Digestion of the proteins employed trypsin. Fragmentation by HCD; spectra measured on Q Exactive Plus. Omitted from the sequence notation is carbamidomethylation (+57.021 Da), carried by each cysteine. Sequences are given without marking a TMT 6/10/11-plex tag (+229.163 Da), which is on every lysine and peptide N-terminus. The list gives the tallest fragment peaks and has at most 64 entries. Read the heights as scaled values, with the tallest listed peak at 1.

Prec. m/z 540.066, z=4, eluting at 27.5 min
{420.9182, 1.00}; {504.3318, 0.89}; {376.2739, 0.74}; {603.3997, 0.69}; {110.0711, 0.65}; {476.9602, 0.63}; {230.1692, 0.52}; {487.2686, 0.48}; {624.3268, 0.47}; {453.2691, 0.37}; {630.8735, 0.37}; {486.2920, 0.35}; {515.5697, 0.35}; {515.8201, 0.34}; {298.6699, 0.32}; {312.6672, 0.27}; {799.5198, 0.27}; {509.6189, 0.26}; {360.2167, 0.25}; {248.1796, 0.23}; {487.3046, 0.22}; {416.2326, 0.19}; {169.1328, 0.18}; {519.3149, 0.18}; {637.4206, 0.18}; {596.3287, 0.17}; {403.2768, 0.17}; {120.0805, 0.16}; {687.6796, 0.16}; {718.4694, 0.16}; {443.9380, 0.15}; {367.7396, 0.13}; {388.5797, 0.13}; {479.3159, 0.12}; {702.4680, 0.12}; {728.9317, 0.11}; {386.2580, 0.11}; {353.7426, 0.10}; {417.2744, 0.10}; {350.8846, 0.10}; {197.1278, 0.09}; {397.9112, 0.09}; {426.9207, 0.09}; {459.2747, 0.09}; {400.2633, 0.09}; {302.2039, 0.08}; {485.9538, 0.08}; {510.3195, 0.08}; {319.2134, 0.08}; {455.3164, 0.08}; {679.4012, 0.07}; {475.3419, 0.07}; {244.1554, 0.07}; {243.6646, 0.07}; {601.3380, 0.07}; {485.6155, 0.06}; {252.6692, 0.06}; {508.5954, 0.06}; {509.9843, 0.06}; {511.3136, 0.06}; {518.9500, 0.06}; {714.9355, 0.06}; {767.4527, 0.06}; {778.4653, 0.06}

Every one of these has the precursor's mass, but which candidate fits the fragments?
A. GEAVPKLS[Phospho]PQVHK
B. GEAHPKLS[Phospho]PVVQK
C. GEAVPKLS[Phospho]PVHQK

B. Matches among the b and y ions: 3 for A, 16 for B and 5 for C.

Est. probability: 99%
Identified fragments:
376.27	y1 +K
504.33	y2 +Q
252.67	y2^2
603.40	y3 +V
302.20	y3^2
702.47	y4 +V
799.52	y5 +P
400.26	y5^2
767.45	y9^2
416.23	b2 +GE
487.27	b3 +A
624.33	b4 +H
312.67	b4^2
360.22	b6^3 +PK
397.91	b7^3 +L
518.95	b10^3 +S[Phospho]PV
487.30	y2-NH3
244.16	y2-NH3^2
718.47	y9-H3PO4^2
630.87	b8-H3PO4^2
679.40	b9-H3PO4^2
728.93	b10-H3PO4^2
778.47	b11-H3PO4^2
459.27	a3
596.33	a4
515.57	precursor-H3PO4^4
169.13	internal-PV-CO
197.13	internal-PV
455.32	internal-PK
110.07	H immonium
230.17	tag ion
515.82	precursor-H3PO4^4 M+1